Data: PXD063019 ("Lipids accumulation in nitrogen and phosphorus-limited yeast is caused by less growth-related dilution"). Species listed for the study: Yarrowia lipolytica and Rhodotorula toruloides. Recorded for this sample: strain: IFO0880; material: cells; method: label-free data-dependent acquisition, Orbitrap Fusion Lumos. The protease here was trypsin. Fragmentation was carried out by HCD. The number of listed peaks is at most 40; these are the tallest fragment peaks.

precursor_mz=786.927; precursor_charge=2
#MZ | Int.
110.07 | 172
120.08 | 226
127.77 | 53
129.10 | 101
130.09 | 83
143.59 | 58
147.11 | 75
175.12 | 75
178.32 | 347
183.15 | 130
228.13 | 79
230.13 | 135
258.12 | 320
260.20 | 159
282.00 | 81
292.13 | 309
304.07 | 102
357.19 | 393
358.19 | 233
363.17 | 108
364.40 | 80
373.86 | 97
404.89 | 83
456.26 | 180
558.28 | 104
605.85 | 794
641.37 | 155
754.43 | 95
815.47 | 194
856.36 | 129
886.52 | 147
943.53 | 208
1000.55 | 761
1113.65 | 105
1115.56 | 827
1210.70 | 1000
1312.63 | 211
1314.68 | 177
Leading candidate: SGFAPLGGAGGSGLVVAR
Probability: 90%
Runners-up: none
Mods: none
Molecular formula: C69H113N21O21
Calculated mass: 1571.8420 Da
Order taken from the database: S1-F3, G10-A17
Identified fragments: 175.12 -> y1, 815.47 -> y9, 886.52 -> y10, 943.53 -> y11, 1000.55 -> y12, 1113.65 -> y13, 1210.70 -> y14, 605.85 -> y14^2, 641.37 -> y15^2, 292.13 -> b3, 363.17 -> b4, 120.08 -> Imm-F